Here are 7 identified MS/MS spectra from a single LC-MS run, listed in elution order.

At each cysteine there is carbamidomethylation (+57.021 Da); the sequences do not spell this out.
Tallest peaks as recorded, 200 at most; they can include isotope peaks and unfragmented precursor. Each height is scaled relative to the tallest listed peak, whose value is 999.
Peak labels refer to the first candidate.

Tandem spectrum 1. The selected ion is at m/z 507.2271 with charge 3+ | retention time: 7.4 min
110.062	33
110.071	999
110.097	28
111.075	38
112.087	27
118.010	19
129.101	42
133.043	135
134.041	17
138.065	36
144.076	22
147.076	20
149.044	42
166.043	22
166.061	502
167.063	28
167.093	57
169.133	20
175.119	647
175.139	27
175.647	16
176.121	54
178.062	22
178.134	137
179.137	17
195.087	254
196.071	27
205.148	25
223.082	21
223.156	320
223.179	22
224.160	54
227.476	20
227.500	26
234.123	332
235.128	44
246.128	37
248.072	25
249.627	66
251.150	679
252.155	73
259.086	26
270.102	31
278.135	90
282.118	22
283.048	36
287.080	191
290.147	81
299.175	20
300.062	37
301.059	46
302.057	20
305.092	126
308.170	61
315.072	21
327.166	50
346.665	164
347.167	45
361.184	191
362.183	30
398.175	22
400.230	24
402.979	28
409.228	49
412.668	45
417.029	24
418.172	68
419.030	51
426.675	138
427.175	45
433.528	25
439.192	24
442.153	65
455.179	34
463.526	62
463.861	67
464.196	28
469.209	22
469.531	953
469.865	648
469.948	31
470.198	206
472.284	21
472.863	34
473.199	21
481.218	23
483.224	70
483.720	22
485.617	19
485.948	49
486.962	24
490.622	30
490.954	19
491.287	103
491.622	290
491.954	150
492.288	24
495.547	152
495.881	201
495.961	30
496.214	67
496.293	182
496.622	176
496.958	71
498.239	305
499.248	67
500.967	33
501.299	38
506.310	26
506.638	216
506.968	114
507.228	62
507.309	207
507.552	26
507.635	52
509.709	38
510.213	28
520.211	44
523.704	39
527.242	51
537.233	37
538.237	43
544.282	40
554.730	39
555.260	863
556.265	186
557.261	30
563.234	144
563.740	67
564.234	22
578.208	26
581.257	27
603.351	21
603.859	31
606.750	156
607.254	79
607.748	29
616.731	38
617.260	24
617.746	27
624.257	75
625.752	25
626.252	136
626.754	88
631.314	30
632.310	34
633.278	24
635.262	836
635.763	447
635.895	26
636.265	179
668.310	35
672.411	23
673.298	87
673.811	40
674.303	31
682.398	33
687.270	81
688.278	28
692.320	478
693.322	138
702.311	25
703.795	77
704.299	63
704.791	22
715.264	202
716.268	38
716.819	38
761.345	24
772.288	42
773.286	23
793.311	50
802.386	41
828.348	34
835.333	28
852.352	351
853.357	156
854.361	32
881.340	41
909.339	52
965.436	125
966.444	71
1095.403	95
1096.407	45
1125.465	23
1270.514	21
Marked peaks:
y1 +R 175.119
y2 +D 290.147
y3 +A 361.184
y4 +H 498.239
y4++ 249.627
y5 +G 555.260
y5++ 278.135
y6 +H 692.320
y6++ 346.665
y7 +C 852.352
y7++ 426.675
y8 +L 965.436
y8++ 483.224
y9 +C 1125.465
y9++ 563.234
y10++ +S 606.750
y11++ +G 635.262
y12++ +H 703.795
y12+++ 469.531
b2 +LH 251.150
b3 +G 308.170
b6 +SCL 668.310
b7 +C 828.348
y4-NH3 481.218
y5-NH3 538.237
y7-NH3 835.333
y7-NH3++ 418.172
y9-NH3++ 554.730
y11-H2O++ 626.252
b5-H2O 537.233
a2 223.156
parent+++ 507.228
internal HG-CO 167.093
internal HG 195.087
internal HGS 282.118
internal GSC-H2O 287.080
internal GSC 305.092
internal HGSC 442.153
immonium H 110.071
immonium R-NH3 112.087
immonium C(cam) 133.043
immonium H 13C 111.075
y1 13C 176.121
a2 13C 224.160
b2 13C 252.155
y6++ 13C 347.167
y7++ 13C 427.175
y12+++ 13C 469.865
y12+++ 13C2 470.198
y5 13C 556.265
y9++ 13C 563.740
y10++ 13C 607.254
y11-H2O++ 13C 626.754
y11++ 13C 635.763
y11++ 13C2 636.265
y6 13C 693.322
y12++ 13C 704.299
y7 13C 853.357
y7 13C2 854.361
y8 13C 966.444
Candidate sequences:
1) LHGSCLCHGHADR [very strong, 99%]

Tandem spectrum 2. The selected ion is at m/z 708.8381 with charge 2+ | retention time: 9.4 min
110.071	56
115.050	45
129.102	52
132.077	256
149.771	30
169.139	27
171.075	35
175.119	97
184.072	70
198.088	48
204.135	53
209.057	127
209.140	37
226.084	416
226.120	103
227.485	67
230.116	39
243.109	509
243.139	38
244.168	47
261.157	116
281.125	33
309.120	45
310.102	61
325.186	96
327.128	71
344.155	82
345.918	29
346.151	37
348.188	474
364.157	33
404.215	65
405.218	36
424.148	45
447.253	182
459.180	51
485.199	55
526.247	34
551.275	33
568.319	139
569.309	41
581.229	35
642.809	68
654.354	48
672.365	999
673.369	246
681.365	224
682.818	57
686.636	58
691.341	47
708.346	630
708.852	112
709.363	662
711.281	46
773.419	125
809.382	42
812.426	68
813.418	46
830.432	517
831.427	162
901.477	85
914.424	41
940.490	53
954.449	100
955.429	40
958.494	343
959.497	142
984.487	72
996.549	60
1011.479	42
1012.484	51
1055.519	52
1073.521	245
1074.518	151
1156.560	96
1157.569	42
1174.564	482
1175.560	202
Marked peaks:
y2 +GK 204.135
y3 +G 261.157
y4 +S 348.188
y5 +V 447.253
y7 +PQ 672.365
y8 +T 773.419
y9 +G 830.432
y10 +A 901.477
y11 +G 958.494
y12 +D 1073.521
y13 +T 1174.564
b2 +NQ 243.109
b3 +T 344.155
b4 +D 459.180
y1-H2O 129.102
y7-H2O 654.354
y9-H2O 812.426
y9-NH3 813.418
y11-H2O 940.490
y12-H2O 1055.519
y13-H2O 1156.560
y14-H2O++ 642.809
b2-NH3 226.084
b3-NH3 327.128
internal GG 115.050
internal PQ 226.120
internal PQV 325.186
y7 13C 673.369
y11 13C 959.497
y12 13C 1074.518
y13-H2O 13C 1157.569
y13 13C 1175.560
Candidate sequences:
1) NQTDGAGTPQVSGGK [very strong, 99%]

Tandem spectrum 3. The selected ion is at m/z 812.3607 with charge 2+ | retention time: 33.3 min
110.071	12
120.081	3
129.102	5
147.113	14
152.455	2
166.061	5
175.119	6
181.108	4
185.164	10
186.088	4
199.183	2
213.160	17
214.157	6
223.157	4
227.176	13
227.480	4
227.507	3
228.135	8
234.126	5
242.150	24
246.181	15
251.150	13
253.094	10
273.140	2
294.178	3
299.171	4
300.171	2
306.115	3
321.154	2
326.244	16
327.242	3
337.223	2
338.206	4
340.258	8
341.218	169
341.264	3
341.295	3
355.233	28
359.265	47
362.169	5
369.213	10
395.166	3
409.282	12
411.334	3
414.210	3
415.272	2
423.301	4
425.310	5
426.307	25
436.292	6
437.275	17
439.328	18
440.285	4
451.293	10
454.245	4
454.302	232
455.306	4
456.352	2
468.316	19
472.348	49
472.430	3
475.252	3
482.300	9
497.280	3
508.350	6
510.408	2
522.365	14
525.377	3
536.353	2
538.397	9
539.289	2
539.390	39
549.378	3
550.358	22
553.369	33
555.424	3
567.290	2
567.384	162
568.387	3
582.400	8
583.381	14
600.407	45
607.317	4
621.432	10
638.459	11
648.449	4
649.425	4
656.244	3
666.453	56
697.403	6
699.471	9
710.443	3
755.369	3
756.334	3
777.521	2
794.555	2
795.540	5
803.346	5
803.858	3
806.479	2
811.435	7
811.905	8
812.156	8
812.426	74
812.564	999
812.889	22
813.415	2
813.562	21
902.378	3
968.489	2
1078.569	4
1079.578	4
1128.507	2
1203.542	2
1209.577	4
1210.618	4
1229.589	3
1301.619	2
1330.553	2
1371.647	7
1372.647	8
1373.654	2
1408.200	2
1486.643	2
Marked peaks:
y1 +K 147.113
y2 +F 294.178
y6 607.317
y9 +FVD 968.489
y10 +C 1128.507
y13 +AAT 1371.647
y14 +D 1486.643
b2 +HD 253.094
b4 +AA 395.166
b6 +TC 656.244
b8 +FV 902.378
b13 1330.553
y1-H2O 129.102
b3-H2O 306.115
parent-H2O++ 803.346
parent-NH3++ 803.858
immonium H 110.071
immonium F 120.081
y13 13C 1372.647
y13 13C2 1373.654
Candidate sequences:
1) HDAATCFVDAGNAFK [strong, 90%]

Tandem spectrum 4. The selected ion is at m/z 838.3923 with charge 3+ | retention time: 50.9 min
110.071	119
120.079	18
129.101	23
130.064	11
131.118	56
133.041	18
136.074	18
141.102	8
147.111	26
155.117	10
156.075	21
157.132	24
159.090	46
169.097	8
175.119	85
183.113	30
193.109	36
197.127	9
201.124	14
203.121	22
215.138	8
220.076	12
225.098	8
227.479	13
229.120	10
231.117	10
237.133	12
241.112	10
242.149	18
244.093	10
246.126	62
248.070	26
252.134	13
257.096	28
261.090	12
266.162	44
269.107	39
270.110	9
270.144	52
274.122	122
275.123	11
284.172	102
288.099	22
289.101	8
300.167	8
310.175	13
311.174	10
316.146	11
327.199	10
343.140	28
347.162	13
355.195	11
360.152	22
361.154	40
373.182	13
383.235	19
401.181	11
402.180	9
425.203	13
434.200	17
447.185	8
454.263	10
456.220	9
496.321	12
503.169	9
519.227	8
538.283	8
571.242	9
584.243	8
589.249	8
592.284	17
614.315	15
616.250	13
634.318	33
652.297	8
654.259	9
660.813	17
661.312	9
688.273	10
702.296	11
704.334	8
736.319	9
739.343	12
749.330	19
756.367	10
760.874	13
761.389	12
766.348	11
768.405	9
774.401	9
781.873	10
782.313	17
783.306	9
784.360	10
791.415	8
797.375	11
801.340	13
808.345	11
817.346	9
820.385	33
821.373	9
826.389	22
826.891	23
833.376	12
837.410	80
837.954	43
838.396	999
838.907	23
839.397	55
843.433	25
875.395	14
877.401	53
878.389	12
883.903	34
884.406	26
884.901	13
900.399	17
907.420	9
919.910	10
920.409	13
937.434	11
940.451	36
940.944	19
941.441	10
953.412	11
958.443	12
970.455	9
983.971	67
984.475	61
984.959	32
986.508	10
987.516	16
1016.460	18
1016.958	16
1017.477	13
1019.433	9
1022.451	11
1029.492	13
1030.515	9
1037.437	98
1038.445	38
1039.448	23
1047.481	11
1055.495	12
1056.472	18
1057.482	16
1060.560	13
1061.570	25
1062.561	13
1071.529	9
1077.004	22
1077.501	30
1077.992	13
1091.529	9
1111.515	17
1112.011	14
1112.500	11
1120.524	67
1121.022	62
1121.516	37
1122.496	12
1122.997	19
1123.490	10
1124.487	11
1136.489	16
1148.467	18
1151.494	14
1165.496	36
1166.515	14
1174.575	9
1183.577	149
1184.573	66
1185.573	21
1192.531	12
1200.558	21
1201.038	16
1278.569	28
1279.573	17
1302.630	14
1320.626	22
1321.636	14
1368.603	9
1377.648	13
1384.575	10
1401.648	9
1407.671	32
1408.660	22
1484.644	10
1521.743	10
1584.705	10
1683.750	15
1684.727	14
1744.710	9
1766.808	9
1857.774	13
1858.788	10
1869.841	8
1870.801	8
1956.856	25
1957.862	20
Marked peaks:
y1 +K 147.111
y2 +H 284.172
y3 +V 383.235
y4 +L 496.321
y7 +SME 843.433
y8 +D 958.443
y10 +PQ 1183.577
y10++ 592.284
y11 +H 1320.626
y11++ 660.813
y12 +S 1407.671
y12++ 704.334
y13++ +L 760.874
y14++ +M 826.389
y15 +D 1766.808
y15++ 883.903
y16++ +L 940.451
y17++ +S 983.971
y18++ +W 1077.004
y19++ +S 1120.524
y20++ +C 1200.558
b2 +IC 274.122
b3 +S 361.154
y1-H2O 129.101
y2-H2O 266.162
y11-H2O 1302.630
y11-NH3++ 652.297
y15-NH3++ 875.395
y19-H2O++ 1111.515
b3-H2O 343.140
b5-H2O 616.250
b16-H2O 1870.801
a2 246.126
internal CS-CO 220.076
internal SH 225.098
internal VH 237.133
internal QD 244.093
internal CS 248.070
internal ME 261.090
internal SLD 316.146
internal SLDM 447.185
immonium H 110.071
immonium C(cam) 133.041
immonium W 159.090
b2 13C 275.123
y11++ 13C 661.312
y14++ 13C 826.891
y15++ 13C 884.406
y15++ 13C2 884.901
y16++ 13C 940.944
y16++ 13C2 941.441
y17++ 13C 984.475
y18++ 13C 1077.501
y19-H2O++ 13C 1112.011
y19++ 13C 1121.022
y19++ 13C2 1121.516
y10 13C 1184.573
y10 13C2 1185.573
y11 13C 1321.636
Candidate sequences:
1) ICSWSLDMLSHPQDSMELVHK [very strong, 99%]

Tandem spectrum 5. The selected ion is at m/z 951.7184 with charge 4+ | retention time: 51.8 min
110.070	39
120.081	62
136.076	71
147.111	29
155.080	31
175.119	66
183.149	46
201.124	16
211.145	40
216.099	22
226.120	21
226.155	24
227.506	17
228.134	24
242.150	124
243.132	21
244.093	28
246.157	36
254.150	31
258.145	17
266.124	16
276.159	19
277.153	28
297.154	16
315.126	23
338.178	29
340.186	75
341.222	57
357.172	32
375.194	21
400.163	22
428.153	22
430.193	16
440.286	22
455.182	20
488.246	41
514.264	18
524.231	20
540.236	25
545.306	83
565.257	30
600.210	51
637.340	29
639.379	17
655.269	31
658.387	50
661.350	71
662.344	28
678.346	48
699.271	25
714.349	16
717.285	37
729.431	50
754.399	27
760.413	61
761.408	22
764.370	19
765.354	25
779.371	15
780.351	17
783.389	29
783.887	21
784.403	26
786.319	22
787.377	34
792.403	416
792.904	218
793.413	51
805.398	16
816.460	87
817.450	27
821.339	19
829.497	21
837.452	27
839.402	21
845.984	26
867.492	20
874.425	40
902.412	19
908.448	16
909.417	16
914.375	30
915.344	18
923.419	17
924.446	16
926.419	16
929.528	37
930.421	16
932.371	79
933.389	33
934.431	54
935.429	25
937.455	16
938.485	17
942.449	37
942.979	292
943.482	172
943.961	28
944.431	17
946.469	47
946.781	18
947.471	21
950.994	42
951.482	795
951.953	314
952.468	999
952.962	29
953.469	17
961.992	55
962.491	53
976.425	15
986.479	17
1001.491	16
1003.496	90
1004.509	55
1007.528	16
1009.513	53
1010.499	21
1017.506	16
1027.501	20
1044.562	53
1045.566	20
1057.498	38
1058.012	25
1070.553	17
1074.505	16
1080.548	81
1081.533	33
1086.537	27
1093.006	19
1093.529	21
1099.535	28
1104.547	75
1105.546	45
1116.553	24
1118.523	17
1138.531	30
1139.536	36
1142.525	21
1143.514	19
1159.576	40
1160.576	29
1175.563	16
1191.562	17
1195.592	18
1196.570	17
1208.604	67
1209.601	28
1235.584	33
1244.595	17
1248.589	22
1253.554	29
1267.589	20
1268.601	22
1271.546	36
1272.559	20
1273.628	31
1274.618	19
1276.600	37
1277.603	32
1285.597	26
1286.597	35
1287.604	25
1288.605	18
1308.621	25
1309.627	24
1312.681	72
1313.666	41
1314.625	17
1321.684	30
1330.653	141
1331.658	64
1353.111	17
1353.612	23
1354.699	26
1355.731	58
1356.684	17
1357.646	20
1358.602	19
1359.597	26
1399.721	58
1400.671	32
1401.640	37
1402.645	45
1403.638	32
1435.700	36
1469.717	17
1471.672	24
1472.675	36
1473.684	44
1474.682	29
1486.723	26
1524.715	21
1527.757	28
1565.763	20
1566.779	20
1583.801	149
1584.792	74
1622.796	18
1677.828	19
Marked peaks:
y1 +K 147.111
y6 661.350
y7 +V 760.413
y9 +GE 946.469
y10 +G 1003.496
y11 +T 1104.547
y12 +Y 1267.589
y14++ +DF 765.354
y17++ +TNT 923.419
y21++ 1139.536
b2 +LQ 242.150
b3 +V 341.222
b4 +V 440.286
b6 +QA 639.379
b7 +D 754.399
b8 +I 867.492
b23++ 1195.592
y2-H2O 258.145
y10-NH3 986.479
y11-H2O 1086.537
b10-H2O 1007.528
immonium H 110.070
immonium F 120.081
immonium Y 136.076
y9 13C 947.471
y10 13C 1004.509
y11 13C 1105.546
y12 13C 1268.601
Candidate sequences:
1) LQVVQADIASIDSDAVVHPTNTDFYTGGEVGNTLEK [strong, 90%]
Likely also present: QPLENLQAGDSIWIYR [z=2] - y1 175.119, y2 338.178, y4 637.340, y6 837.452, b9 951.482, y10 1208.604, y11 1321.684

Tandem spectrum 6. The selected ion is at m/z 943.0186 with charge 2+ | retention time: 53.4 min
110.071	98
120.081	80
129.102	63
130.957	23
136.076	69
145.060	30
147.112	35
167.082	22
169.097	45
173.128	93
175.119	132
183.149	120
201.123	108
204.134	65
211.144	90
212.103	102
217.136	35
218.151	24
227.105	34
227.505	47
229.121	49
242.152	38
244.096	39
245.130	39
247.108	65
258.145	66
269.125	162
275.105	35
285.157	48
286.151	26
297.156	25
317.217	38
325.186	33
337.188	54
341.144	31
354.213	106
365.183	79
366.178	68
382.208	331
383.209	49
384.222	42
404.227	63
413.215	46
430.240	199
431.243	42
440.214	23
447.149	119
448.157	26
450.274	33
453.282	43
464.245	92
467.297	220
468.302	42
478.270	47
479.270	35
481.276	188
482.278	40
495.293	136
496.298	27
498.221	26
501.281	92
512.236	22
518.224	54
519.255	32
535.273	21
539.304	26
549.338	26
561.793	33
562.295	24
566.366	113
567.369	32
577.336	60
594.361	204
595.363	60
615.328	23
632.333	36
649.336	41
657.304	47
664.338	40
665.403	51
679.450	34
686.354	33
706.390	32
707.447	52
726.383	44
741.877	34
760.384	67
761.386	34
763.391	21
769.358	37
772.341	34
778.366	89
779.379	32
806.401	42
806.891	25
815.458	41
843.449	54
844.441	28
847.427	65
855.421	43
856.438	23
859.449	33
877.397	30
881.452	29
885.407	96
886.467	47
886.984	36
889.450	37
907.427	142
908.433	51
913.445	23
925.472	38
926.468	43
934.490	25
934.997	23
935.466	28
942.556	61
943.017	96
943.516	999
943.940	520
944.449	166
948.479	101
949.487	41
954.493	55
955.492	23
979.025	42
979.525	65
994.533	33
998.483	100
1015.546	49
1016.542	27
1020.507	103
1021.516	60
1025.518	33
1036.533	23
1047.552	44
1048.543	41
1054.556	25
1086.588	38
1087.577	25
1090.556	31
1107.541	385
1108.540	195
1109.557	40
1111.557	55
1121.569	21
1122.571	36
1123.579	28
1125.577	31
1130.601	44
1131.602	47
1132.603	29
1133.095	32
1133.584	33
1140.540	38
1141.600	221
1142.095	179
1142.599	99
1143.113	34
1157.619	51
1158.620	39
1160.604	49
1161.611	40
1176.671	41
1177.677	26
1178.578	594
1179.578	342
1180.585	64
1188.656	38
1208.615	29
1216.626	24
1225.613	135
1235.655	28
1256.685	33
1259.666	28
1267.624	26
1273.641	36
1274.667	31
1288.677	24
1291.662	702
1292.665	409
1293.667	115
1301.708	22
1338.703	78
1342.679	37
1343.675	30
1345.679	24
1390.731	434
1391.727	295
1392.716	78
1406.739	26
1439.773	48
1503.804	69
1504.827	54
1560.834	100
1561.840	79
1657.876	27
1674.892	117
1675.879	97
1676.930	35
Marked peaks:
y1 +R 175.119
y4 +PAS 430.240
y5 +A 501.281
y6 +Y 664.338
y8 +EN 907.427
y9 +L 1020.507
y10 +S 1107.541
y11 +A 1178.578
y12 +I 1291.662
y13 +V 1390.731
y14 +L 1503.804
y15 +G 1560.834
y16 +N 1674.892
y17++ +P 886.467
b2 +LP 211.144
b3 +N 325.186
b4 +G 382.208
b5 +L 495.293
b6 +V 594.361
b7 +I 707.447
y4-NH3 413.215
y12-H2O 1273.641
b4-NH3 365.183
b5-NH3 478.270
b6-NH3 577.336
a2 183.149
a4 354.213
a5 467.297
a6 566.366
a7 679.450
parent-NH3++ 934.490
parent++ 943.017
internal AP 169.097
internal PN 212.103
internal PNG 269.125
internal NGL 285.157
internal NGLV 384.222
internal PNGLV 481.276
immonium Y 136.076
b4 13C 383.209
y4 13C 431.243
a5 13C 468.302
internal PNGLV 13C 482.278
b5 13C 496.298
a6 13C 567.369
b6 13C 595.363
y8 13C 908.433
parent-NH3++ 13C 934.997
y9 13C 1021.516
y10 13C 1108.540
y11 13C 1179.578
y11 13C2 1180.585
y12 13C 1292.665
y12 13C2 1293.667
y13 13C 1391.727
y15 13C 1561.840
Candidate sequences:
1) LPNGLVIASLENYAPASR [very strong, 99%]
Likely also present: LSVEEAVAAGVVGGELQEK [z=2] - y1 147.112, b2 201.123, y7 760.384, y8 859.449, y10 1015.546, y12 1157.619, y13 1256.685

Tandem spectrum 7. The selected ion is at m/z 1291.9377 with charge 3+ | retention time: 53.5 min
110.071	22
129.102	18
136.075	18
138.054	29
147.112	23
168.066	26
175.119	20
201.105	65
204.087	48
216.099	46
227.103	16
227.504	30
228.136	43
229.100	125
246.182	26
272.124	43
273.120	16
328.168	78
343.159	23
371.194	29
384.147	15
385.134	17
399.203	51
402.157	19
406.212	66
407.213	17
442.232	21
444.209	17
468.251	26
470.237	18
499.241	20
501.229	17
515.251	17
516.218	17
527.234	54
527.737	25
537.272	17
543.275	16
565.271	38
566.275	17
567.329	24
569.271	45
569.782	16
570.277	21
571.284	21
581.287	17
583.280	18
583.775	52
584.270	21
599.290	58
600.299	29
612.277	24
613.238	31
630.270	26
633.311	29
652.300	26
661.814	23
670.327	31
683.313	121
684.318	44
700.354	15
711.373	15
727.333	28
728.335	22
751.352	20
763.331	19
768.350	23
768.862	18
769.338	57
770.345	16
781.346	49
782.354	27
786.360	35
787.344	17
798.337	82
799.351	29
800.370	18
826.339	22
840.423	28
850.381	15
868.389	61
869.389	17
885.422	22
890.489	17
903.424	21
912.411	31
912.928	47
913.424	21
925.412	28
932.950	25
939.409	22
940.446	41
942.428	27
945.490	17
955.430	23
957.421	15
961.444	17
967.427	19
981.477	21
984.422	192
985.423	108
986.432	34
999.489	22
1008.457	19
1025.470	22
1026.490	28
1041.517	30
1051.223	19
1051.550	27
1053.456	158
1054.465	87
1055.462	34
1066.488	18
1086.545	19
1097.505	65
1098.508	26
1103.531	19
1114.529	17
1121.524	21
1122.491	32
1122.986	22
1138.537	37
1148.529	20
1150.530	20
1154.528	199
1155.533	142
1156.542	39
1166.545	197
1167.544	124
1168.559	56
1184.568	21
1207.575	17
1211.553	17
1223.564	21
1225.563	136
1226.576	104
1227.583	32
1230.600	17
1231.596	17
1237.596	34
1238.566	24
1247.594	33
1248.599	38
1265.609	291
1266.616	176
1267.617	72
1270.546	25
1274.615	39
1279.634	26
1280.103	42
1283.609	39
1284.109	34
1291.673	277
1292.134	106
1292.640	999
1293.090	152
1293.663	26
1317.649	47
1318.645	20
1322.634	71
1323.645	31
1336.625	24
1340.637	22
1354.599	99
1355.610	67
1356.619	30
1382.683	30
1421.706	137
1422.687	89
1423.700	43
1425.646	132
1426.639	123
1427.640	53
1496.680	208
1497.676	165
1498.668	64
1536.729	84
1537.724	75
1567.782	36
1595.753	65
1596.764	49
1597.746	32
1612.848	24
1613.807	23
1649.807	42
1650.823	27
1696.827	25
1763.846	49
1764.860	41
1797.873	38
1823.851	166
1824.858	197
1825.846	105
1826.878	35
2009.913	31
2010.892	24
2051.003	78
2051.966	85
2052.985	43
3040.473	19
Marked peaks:
y1 +K 147.112
y2 +V 246.182
y3 +C 406.212
y4 +Y 569.271
y5 +N 683.313
y6 +D 798.337
y7 +W 984.422
y8 +I 1097.505
y9 +G 1154.528
y10 +A 1225.563
y11 +E 1354.599
y12 +A 1425.646
y13 +A 1496.680
y14 +V 1595.753
y16 +PM 1823.851
y16++ 912.411
y18 +GE 2009.913
b2 +VQ 228.136
b5 +AEH 565.271
b6 +S 652.300
b7 +E 781.346
b8 +S 868.389
b9 +G 925.412
b10 +Q 1053.456
b10++ 527.234
b11 +L 1166.545
b11++ 583.775
b12 +V 1265.609
b12++ 633.311
b13 +G 1322.634
b13++ 661.814
b14 +V 1421.706
b15 +D 1536.729
b15++ 768.862
b16 +L 1649.807
b17 +N 1763.846
b18++ +T 932.950
b20 +GE 2051.003
y1-H2O 129.102
y10-H2O 1207.575
y11-H2O 1336.625
y16-H2O++ 903.424
b7-H2O 763.331
b8-H2O 850.381
b11-H2O 1148.529
b12-H2O 1247.594
b12-NH3 1248.599
internal PM-CO 201.105
internal NT 216.099
internal EP 227.103
internal PM 229.100
internal GVD 272.124
internal SGQ 273.120
internal PMV 328.168
internal DLN 343.159
internal VGVD 371.194
internal PMVA 399.203
internal VDLN 442.232
internal DLNT 444.209
immonium H 110.071
immonium Y 136.075
y3 13C 407.213
b10++ 13C 527.737
b5 13C 566.275
y4 13C 570.277
y5 13C 684.318
b7 13C 782.354
b8 13C 869.389
y7 13C 985.423
y7 13C2 986.432
b10 13C 1054.465
b10 13C2 1055.462
y8 13C 1098.508
y9 13C 1155.533
y9 13C2 1156.542
b11 13C 1167.544
y10 13C 1226.576
y10 13C2 1227.583
b12 13C 1266.616
b12 13C2 1267.617
b13 13C 1323.645
y11 13C 1355.610
y11 13C2 1356.619
y12 13C 1426.639
y12 13C2 1427.640
y13 13C 1497.676
y13 13C2 1498.668
b15 13C 1537.724
y14 13C 1596.764
b16 13C 1650.823
b17 13C 1764.860
y16 13C 1824.858
Candidate sequences:
1) VQAEHSESGQLVGVDLNTGEPMVAAEAGIWDNYCVK [very strong, 99%]

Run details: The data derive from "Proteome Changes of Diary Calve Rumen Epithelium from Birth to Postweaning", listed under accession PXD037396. In terms of species, the sample is from Bos taurus. The sample: strain: Holstein; material: rumen epithelium. Digestion enzyme: trypsin. How were the spectra acquired? On Q Exactive HF, using HCD.